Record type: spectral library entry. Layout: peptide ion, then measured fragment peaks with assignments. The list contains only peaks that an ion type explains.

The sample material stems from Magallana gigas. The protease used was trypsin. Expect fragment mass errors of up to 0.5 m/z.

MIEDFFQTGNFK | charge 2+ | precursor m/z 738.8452
217.13  9% a2 / 245.16  13% b2 / 294.26  14% y2 / 408.24  10% y3 / 465.29  34% y4 / 466.31  8% y4 13C / 489.20  16% b4 / 548.18  13% y5-H2O / 566.25  56% y5 / 567.32  12% y5 13C /
616.70  18% y10^2+ / 636.31  30% b5 / 676.38  10% y6-H2O / 677.39  15% y6-NH3 / 694.43  40% y6 / 695.39  11% y6 13C / 729.97  87% precursor-H2O^2+ / 783.30  32% b6 / 841.42  79% y7 / 842.48  22% y7 13C /
911.33  27% b7 / 912.48  13% b7 13C / 988.41  33% y8 / 989.46  13% y8 13C / 994.40  24% b8-H2O / 1012.38  15% b8 / 1103.45  45% y9 / 1104.50  17% y9 13C / 1166.51  8% b10-NH3 / 1183.45  16% b10 /
1214.55  9% y10-H2O / 1215.46  10% y10-NH3 / 1232.52  100% y10 / 1233.48  29% y10 13C / 1330.64  13% b11
Confidence: 99%

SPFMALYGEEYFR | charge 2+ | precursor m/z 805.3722
332.26  8% b3 / 463.29  8% b4 / 485.32  26% y3 / 516.23  8% b5-H2O / 534.28  18% b5 / 614.36  39% y4 / 615.34  12% y4 13C / 629.34  15% b6-H2O / 647.36  33% b6 / 648.40  8% b6 13C /
743.40  15% y5 / 783.41  15% y6-NH3 / 792.48  20% b7-H2O / 793.47  9% b7-H2O 13C / 796.56  24% precursor-H2O^2+ / 800.42  14% y6 / 867.44  6% b8 / 963.41  100% y7 / 964.42  33% y7 13C / 996.47  8% b9 /
1076.48  48% y8 / 1077.51  18% y8 13C / 1125.51  8% b10 / 1147.55  36% y9 / 1148.56  19% y9 13C / 1278.62  12% y10 / 1279.64  6% y10 13C / 1288.57  6% b11
Confidence: 99%

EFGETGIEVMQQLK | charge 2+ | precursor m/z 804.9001
388.39  8% y3 / 498.38  7% y4-H2O / 516.34  20% y4 / 546.27  15% b5-H2O / 603.30  20% b6-H2O / 647.40  51% y5 / 648.38  12% y5 13C / 667.03  8% y12^2+ / 716.41  29% b7-H2O / 734.41  19% b7 /
746.52  40% y6 / 747.54  12% y6 13C / 796.11  38% precursor-H2O^2+ / 845.41  18% b8-H2O / 863.36  8% b8 / 875.50  100% y7 / 876.49  32% y7 13C / 944.38  17% b9-H2O / 945.46  6% b9-H2O 13C / 962.46  14% b9 /
988.52  17% y8 / 989.63  10% y8 13C / 1045.58  53% y9 / 1046.58  21% y9 13C / 1075.54  9% b10-H2O / 1093.37  11% b10 / 1146.64  39% y10 / 1147.61  18% y10 13C / 1444.72  8% b13-H2O
Confidence: 99%

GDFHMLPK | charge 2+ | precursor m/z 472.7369
147.18  3% y1 / 173.14  3% b2 / 226.19  6% y2-H2O / 244.25  23% y2 / 357.36  9% y3 / 358.38  3% y3 13C / 386.89  100% y6^2+ / 429.16  15% a4 / 457.29  9% b4 / 463.92  47% precursor-H2O^2+ /
488.27  18% y4 / 489.32  4% y4 13C / 588.37  51% b5 / 589.24  3% b5 13C / 625.35  15% y5 / 626.40  6% y5 13C / 683.33  3% b6-H2O / 701.31  42% b6 / 702.33  14% b6 13C / 772.43  4% y6 /
798.35  6% b7
Confidence: 99%

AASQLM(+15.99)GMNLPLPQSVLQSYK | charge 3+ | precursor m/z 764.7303
517.34  21% b10^2+ / 525.42  100% y9^2+ or y4 / 565.87  17% b11^2+ / 622.53  12% b12^2+ / 630.57  42% y11^2+ / 638.38  11% y5 / 639.41  5% y5 13C / 686.82  12% y12^2+ / 743.72  10% y13^2+ / 806.34  8% b8 /
819.09  12% b16-H2O^2+ / 824.50  12% y7 / 825.47  6% y7 13C / 838.10  16% y15^2+ / 884.73  9% b17^2+ / 911.60  9% y16^2+ / 920.37  13% b9 / 921.41  4% b9 13C / 1031.58  3% y9-H2O / 1033.34  36% b10 /
1034.46  14% b10 13C / 1049.55  42% y9 / 1050.53  22% y9 13C / 1243.61  30% b12 / 1244.60  15% b12 13C / 1259.60  11% y11 / 1260.70  8% y11 13C
Confidence: 98%